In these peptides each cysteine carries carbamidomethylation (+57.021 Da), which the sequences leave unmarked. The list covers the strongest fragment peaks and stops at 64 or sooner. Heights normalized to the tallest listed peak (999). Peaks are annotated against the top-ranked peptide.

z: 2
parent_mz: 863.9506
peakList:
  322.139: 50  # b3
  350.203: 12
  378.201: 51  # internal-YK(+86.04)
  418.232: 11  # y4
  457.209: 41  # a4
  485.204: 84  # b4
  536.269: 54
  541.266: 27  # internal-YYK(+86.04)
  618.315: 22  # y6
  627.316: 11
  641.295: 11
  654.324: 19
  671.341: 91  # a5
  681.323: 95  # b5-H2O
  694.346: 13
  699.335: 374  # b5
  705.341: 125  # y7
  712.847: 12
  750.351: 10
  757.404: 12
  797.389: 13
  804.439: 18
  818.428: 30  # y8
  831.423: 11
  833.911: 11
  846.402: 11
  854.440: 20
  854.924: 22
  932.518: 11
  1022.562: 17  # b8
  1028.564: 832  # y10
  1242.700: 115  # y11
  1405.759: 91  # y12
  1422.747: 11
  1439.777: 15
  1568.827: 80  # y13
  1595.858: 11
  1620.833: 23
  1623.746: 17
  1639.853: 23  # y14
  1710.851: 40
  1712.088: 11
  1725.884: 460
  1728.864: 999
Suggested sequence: SAYYK(+86.04)PLLSAEEAAK (prob. 0.90)
Modified residues: hydroxyisobutyrylation on K5
Molecular formula: C79H123N17O26
Explained intensity: 54%
Species: Mus musculus
Precursor neutral mass: 1725.887 Da
Order not fixed by the main ion series: P6-L7, A10-E11, E12-K15

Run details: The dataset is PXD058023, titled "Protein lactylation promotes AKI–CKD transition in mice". The sample was obtained from Mus musculus. Sample details: material: kidney. The protease used was trypsin. Instrument: timsTOF Pro. Multiply charged fragments may be listed at their singly charged m/z, since the data were charge-deconvoluted.